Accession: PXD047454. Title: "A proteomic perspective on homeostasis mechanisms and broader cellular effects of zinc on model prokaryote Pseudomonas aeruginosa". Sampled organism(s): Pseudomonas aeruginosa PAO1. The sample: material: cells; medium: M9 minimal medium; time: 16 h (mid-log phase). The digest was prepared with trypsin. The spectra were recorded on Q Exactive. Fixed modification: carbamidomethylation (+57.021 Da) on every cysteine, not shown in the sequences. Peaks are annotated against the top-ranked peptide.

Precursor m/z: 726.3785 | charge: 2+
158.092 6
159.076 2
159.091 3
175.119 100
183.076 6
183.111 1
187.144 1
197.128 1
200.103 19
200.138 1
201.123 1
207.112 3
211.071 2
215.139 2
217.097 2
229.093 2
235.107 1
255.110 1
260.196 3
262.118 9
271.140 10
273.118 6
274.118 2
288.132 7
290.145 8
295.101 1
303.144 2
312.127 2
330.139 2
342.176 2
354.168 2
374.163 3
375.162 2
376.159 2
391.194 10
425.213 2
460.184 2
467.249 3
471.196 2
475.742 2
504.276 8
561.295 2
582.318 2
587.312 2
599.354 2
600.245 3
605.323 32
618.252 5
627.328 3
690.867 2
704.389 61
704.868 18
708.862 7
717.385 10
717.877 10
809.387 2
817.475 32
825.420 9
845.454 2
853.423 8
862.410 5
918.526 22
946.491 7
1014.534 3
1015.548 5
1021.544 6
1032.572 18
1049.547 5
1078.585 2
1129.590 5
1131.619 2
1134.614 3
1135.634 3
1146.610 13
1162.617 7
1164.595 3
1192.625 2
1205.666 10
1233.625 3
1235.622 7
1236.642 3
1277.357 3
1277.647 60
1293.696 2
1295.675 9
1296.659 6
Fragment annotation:
m/z 158.092: y1-17
m/z 159.076: b2
m/z 175.119: y1
m/z 183.111: VT-18 internal
m/z 187.144: TI-28 internal
m/z 197.128: TI-18 internal
m/z 201.123: VT internal
m/z 207.112: SF-28 internal
m/z 215.139: TI internal
m/z 217.097: SF-18 internal
m/z 229.093: NN internal
m/z 235.107: SF internal
m/z 262.118: FN internal
m/z 273.118: y2-17
m/z 288.132: b3-18
m/z 290.145: y2
m/z 312.127: NNT-18 internal
m/z 330.139: NNT internal
m/z 374.163: y3-17
m/z 376.159: FNN internal
m/z 391.194: y3
m/z 504.276: y4
m/z 587.312: y5-18
m/z 605.323: y5
m/z 618.252: b6-17
m/z 690.867: y12^2
m/z 704.389: y6
m/z 817.475: y7
m/z 918.526: y8
m/z 1015.548: y9-17
m/z 1032.572: y9
m/z 1129.590: y10-17
m/z 1134.614: a11
m/z 1146.610: y10
m/z 1162.617: b11
m/z 1277.647: b12
Likeliest peptide: ASFNNTIVTITDR, probability 99%
Mods: none | Calculated monoisotopic mass: 1450.7416 Da | Error: +0.6 ppm | Cleavages seen: 12 of 12 | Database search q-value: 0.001 | Protein match: Small ribosomal subunit protein uS11 (rpsK, Q9HWF8) | Cleavage: one end was not made by the enzyme | Order not fixed by the main ion series: none